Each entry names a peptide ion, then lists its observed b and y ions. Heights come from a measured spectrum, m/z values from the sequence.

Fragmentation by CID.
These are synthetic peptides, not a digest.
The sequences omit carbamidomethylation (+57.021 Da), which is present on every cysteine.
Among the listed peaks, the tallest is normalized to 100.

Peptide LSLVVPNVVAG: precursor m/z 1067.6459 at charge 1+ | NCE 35
512.344	5	b5
556.309	100	y6
655.377	17	y7
723.440	13	b7
754.446	5	y8
822.508	50	b8
867.530	4	y9
921.577	55	b9
954.562	4	y10
992.614	48	b10

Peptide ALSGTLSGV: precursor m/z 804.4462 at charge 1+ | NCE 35
262.140	2	y3
272.160	4	b3
329.182	4	b4
375.224	14	y4
430.230	39	b5
476.271	8	y5
533.293	20	y6
543.314	100	b6
620.325	96	y7
630.346	98	b7
687.367	55	b8
733.409	4	y8

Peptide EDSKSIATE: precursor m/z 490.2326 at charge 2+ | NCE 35
148.060	37	y1
249.108	100	y2
320.145	53	y3
416.706	26	b8(2+)
425.711	11	y8(2+)
433.229	11	y4
460.204	11	b4
520.261	16	y5
648.356	5	y6
660.320	16	b6
731.357	16	b7
735.388	16	y7
832.405	26	b8

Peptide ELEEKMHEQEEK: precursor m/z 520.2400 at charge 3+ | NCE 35
243.134	7	b2
276.155	93	y2
400.183	14	y6(2+)
449.210	7	b7(2+)
465.703	7	y7(2+)
513.732	29	b8(2+)
529.750	14	y8(2+)
533.257	14	y4
577.761	14	b9(2+)
594.272	71	y9(2+)
642.282	100	b10(2+)
658.793	43	y10(2+)
662.299	29	y5
706.804	43	b11(2+)
715.335	36	y11(2+)
799.358	14	y6

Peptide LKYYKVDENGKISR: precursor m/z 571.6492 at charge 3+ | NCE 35
242.186	5	b2
262.151	2	y2
280.679	5	y5(2+)
337.701	5	y6(2+)
375.235	6	y3
402.222	9	y7(2+)
405.250	4	b3
455.755	2	b7(2+)
459.736	2	y8(2+)
503.330	1	y4
509.270	5	y9(2+)
560.352	12	y5
605.809	4	b10(2+)
654.849	9	y11(2+)
669.856	2	b11(2+)
674.394	2	y6
736.381	100	y12(2+)
795.476	1	b6
800.428	4	y13(2+)
803.437	3	y7
910.503	6	b7
918.464	4	y8
1017.532	3	y9
1039.546	1	b8

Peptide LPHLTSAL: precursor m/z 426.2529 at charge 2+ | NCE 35
132.102	23	y1
203.139	11	y2
211.144	4	b2
290.171	8	y3
321.184	2	y6(2+)
325.187	1	b6(2+)
348.203	8	b3
360.706	31	b7(2+)
369.711	55	y7(2+)
391.219	9	y4
461.287	12	b4
504.303	3	y5
562.335	16	b5
641.362	9	y6
649.367	11	b6
720.404	100	b7
738.414	22	y7